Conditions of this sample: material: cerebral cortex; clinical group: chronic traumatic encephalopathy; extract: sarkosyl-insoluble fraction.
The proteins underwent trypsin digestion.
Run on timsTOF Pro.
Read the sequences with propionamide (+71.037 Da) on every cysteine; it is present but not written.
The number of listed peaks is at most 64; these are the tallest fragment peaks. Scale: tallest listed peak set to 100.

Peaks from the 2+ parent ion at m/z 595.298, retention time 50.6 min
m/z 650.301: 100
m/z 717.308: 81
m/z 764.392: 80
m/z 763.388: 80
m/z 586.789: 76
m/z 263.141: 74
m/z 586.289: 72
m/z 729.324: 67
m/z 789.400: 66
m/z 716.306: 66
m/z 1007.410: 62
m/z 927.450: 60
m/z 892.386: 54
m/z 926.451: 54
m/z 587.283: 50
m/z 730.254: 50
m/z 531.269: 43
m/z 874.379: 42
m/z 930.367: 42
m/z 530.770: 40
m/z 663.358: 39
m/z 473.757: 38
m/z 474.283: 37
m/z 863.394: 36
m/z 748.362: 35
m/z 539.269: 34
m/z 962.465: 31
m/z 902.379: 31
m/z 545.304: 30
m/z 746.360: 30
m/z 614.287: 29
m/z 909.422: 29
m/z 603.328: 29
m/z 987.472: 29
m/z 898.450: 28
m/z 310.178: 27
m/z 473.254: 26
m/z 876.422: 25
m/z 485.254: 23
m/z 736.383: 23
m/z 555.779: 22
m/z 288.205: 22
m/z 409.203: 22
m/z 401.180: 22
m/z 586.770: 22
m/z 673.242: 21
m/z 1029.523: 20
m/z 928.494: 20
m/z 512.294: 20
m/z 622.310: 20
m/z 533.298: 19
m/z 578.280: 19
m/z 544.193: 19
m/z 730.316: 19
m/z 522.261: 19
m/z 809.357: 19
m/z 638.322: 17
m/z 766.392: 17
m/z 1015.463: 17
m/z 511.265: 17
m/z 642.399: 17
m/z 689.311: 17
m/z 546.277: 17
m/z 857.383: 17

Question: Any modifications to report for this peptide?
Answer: No, none to report.

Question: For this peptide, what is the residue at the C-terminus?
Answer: R = arginine.

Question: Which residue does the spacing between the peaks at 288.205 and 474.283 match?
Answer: Difference 186.078, in line with tryptophan (W) (residue mass 186.079).

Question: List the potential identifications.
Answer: EDRWEWLR
Assignment confidence: 0.99

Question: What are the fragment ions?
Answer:
288.205 → y2
474.283 → y3
603.328 → y4
789.400 → y5
473.254 → y6++
530.770 → y7++
401.180 → b3
716.306 → b5
902.379 → b6
1015.463 → b7
928.494 → y6-NH3
522.261 → y7-NH3++
874.379 → a6
987.472 → a7
586.289 → precursor-H2O++
586.770 → precursor-NH3++
531.269 → y7++ M+1
586.789 → precursor-H2O++ M+1

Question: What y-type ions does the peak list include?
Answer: y2, y3, y4, y5, y6 and y7.